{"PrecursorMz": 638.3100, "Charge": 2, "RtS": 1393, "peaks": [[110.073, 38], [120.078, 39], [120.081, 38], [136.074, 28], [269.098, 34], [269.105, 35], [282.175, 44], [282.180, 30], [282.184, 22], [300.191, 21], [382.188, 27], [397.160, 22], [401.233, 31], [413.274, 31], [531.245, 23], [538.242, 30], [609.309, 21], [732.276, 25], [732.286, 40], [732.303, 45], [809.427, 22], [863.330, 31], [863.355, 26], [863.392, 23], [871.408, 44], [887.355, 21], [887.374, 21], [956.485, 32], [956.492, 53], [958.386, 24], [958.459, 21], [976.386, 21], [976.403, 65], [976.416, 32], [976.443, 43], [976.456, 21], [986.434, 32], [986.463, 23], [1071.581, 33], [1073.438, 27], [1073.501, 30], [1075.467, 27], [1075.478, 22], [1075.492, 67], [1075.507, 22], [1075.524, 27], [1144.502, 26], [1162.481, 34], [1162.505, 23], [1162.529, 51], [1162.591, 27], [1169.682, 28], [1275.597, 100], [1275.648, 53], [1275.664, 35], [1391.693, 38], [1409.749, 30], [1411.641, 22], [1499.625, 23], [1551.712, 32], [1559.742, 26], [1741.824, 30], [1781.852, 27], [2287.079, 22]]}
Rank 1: ISVLMHQFDDA (confidence 0.99)
Mods: none | Formula: C56H86N14O18S | Calculated mass: 1274.5965 Da | Mass error: +7.0 ppm | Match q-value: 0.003 | Protein match: Calcium-transporting ATPase type 2C member 1 (ATP2C1, P98194) | Residues: 93-103 | Organism: Homo sapiens | Stretches of unproven order: H6-Q7, D9-A11
Peaks accounted for:
1275.60 prec+
1075.49 y9+
956.49 b8+
1162.53 y10+
732.30 y6+
110.07 Imm-H
120.08 Imm-F
976.42 y8+
863.33 y7+
413.27 b4+
282.18 b3-H2O+
538.24 y9++
382.19 internal LMH
1144.50 y10-H2O+
809.43 b7+
300.19 b3+

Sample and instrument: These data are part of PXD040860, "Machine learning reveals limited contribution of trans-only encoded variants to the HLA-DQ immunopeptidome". The origin of the sample is Homo sapiens. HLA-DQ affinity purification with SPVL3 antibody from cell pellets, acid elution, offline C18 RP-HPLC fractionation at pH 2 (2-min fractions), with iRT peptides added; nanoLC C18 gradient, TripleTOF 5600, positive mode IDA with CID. The sample: run type: fraction series; strain: IHW09084; material: HLA-homozygous B lymphoblastoid cells; medium: RPMI with 15% fetal bovine serum and sodium pyruvate; extract: HLA-DQ-bound peptides (SPVL3 antibody affinity eluate); fraction: RP-HPLC fraction 22. Digestion protocol: none (no protease). Instrument of acquisition: TripleTOF 5600.